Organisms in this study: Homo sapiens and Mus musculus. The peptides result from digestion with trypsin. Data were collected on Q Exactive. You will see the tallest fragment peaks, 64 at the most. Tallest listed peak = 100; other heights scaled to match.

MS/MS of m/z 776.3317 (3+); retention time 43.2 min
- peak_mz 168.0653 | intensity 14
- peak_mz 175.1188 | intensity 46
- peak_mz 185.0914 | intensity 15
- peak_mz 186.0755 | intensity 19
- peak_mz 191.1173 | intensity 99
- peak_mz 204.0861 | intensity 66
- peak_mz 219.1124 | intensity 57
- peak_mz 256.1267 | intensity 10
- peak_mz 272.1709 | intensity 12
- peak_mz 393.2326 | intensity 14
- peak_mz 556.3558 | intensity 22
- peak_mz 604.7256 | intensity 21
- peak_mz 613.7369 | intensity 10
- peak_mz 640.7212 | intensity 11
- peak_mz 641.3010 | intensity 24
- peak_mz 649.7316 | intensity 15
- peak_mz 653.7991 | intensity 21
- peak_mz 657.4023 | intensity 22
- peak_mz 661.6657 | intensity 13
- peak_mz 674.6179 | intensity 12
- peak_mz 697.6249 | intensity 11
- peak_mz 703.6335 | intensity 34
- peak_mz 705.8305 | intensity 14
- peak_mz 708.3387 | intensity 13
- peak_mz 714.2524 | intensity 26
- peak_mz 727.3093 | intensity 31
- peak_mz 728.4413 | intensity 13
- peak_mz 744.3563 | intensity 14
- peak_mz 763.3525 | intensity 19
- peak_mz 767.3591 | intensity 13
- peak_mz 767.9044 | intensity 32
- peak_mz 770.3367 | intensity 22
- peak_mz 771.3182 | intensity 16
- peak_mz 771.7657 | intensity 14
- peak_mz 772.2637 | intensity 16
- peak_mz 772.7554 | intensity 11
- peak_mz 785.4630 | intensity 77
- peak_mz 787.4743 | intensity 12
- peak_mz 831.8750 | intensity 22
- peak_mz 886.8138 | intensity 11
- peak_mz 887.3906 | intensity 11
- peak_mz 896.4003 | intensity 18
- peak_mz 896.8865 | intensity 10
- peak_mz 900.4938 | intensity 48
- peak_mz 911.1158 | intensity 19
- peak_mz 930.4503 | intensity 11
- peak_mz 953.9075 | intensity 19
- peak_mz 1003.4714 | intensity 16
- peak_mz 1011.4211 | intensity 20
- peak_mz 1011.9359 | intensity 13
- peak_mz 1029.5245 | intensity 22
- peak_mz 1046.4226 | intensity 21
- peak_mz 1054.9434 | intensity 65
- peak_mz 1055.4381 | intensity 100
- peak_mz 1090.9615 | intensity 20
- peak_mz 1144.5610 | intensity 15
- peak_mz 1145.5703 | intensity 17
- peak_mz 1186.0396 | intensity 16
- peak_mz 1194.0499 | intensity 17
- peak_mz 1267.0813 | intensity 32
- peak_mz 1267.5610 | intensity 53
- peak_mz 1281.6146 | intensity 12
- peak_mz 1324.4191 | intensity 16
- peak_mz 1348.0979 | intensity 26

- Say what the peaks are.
  175.1188 -> y_1 | 191.1173 -> a_2 | 219.1124 -> b_2 | 256.1267 -> int(TGP) | 393.2326 -> y_8^2 | 556.3558 -> y_5 | 640.7212 -> b_11-18^2 | 649.7316 -> b_11^2 | 657.4023 -> y_6 | 674.6179 -> y_18^3 | 703.6335 -> y_19^3 | 705.8305 -> y_13^2 | 714.2524 -> b_12^2 | 727.3093 -> y_20^3 | 728.4413 -> y_7 | 763.3525 -> y_14^2 | 770.3367 -> precursor-18^3 | 771.7657 -> b_13^2 | 772.2637 -> b_13^2 isotope | 785.4630 -> y_8 | 831.8750 -> y_15^2 | 887.3906 -> y_16-18^2 | 896.4003 -> y_16^2 | 900.4938 -> y_9 | 953.9075 -> y_17^2 | 1011.4211 -> y_18^2 | 1029.5245 -> y_10 | 1046.4226 -> y_19-17^2 | 1054.9434 -> y_19^2 | 1055.4381 -> y_19^2 isotope | 1144.5610 -> y_11 | 1145.5703 -> y_11 isotope | 1281.6146 -> y_12

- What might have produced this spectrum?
  FASDDEHDEHDEN[+0.9840]GATGPVKR (prob. 99%)